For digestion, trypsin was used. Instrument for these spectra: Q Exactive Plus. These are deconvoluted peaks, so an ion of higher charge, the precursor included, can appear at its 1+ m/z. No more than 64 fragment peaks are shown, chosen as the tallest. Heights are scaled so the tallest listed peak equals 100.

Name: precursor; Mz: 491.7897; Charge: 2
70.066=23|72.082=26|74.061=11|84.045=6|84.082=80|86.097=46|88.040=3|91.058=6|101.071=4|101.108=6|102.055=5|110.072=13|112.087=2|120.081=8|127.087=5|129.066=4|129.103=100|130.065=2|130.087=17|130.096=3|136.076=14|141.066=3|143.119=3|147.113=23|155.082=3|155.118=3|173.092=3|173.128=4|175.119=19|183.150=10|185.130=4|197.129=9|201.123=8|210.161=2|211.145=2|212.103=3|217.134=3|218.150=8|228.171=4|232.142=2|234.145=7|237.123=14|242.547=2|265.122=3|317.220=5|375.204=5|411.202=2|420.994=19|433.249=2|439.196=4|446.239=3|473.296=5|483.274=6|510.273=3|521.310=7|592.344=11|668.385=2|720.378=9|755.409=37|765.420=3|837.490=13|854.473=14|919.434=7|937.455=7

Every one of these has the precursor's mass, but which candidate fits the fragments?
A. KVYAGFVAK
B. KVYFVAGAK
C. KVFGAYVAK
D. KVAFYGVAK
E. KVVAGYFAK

KVYAGFVAK, candidate A. How many b and y ions match? 9 for A, 7 for B, 7 for C, 7 for D and 6 for E.

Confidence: 0.99
Peak annotations: y1 = 147.113 | y2 = 218.150 | y3 = 317.220 | y5 = 521.310 | y6 = 592.344 | y7 = 755.409 | y8 = 854.473 | b2 = 228.171 | b7 = 765.420 | y1-H2O = 129.103 | y1-NH3 = 130.087 | y2-NH3 = 201.123 | b2-H2O = 210.161 | b2-NH3 = 211.145 | a1 = 101.108 | precursor-NH3++ = 483.274 | int(AGFV) = 375.204 | int(YAGF) = 439.196 | imm(V) = 72.082 | imm(K-NH3) = 84.082 | imm(F) = 120.081 | imm(Y) = 136.076